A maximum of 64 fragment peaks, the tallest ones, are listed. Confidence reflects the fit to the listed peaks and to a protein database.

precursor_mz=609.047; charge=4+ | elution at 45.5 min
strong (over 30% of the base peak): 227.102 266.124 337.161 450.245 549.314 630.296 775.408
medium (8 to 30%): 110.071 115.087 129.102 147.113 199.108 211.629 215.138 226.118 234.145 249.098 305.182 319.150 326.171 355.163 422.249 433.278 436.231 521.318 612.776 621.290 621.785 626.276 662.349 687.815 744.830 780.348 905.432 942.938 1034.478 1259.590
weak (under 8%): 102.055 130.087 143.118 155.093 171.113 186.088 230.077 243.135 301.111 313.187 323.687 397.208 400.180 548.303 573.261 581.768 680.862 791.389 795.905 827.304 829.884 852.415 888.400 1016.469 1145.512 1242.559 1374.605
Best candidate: HQAIVPEVANDPQENENDKASK
Probability correct: 0.99
PTMs: none; Calculated monoisotopic mass: 2432.1568 Da; Share of listed intensity explained: 91%; From protein: HrgA protein (hrgA, A0AAI8MQ74); Taxon: Helicobacter cinaedi; Order not fixed by the main ion series: H1-Q2
Ion assignments: b5 (549.314); b4 (450.245); y11++ (630.296); b7 (775.408); internal PE (227.102); b3 (337.161); b2 (266.124); y1-H2O (129.102); y11 (1259.590); internal PEVAND (626.276); y8 (905.432); y9 (1034.478); internal PQ (226.118); internal PE-CO (199.108); imm. H (110.071); y14++ (780.348); internal VPE (326.171); y2 (234.145); y3 (305.182); b3-H2O (319.150); a4 (422.249); y11-NH3++ (621.785); a5 (521.318); y6 (662.349); y4 (433.278); y1 (147.113); y11-H2O++ (621.290); y13++ (744.830); b2-NH3 (249.098); y12++ (687.815); y17++ (942.938); internal PQE (355.163); y1-NH3 (130.087); y7 (791.389); y15++ (829.884); y9-H2O (1016.469); internal ND (230.077); internal QAI (313.187); y10-NH3++ (573.261); internal VAND (400.180); y10-NH3 (1145.512); internal PEVA (397.208); y11-NH3 (1242.559); internal VA (171.113); internal VA-CO (143.118); internal AN (186.088); y8-NH3 (888.400); y5 (548.303); y10++ (581.768); imm. E (102.055); b6++ (323.687); y12 (1374.605)

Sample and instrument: The sample analysed here came from Helicobacter cinaedi CCUG 18818 = ATCC BAA-847. Sample details: strain: ATCC BAA-847. The enzyme used for digestion was trypsin. MS/MS acquired on Q Exactive HF.